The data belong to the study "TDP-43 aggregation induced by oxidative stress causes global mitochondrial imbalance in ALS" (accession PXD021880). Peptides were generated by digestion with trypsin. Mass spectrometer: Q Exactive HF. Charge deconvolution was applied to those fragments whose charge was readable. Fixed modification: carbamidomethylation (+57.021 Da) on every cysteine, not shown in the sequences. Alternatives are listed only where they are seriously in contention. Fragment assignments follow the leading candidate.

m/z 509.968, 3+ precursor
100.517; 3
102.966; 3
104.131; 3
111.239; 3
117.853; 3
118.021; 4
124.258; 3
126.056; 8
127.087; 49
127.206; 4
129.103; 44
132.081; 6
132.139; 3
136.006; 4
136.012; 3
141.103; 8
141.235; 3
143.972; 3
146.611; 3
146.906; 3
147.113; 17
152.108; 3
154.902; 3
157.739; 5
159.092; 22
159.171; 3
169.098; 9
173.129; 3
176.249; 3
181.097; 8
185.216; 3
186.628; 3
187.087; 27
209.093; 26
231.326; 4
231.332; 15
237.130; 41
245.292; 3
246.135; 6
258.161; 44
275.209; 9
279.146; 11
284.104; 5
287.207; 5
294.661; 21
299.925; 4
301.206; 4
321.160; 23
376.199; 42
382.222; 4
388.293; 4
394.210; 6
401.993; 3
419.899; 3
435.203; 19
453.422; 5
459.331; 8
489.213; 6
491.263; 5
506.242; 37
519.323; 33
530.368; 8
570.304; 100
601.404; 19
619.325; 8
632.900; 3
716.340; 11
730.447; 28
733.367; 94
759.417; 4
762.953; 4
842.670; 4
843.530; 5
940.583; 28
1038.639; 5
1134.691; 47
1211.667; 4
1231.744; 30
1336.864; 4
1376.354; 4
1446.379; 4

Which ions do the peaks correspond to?
147.113: y1 +K, 275.209: y2 +K, 388.293: y3 +L, 459.331: y4 +A, 530.368: y5 +A, 601.404: y6 +A, 301.206: y6(2+), 730.447: y7 +E, 843.530: y8 +L, 940.583: y9 +P, 519.323: y10(2+) +P, 1134.691: y11 +P, 1231.744: y12 +P, 394.210: b4, 491.263: b5 +P, 129.103: y1-18, 209.093: b2-17, 279.146: b3-18, 376.199: b4-18, 570.304: b6-18

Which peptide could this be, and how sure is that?
1. QPAPPPPLEAAALKK, probability 0.99

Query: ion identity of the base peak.
Identity of m/z 570.304: b6-18 - the first 6 residues (QPAPPP), charge 1+ after loss of water.

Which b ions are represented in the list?
b4 and b5.

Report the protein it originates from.
Kinectin (Ktn1, Q61595), residues 151 to 165.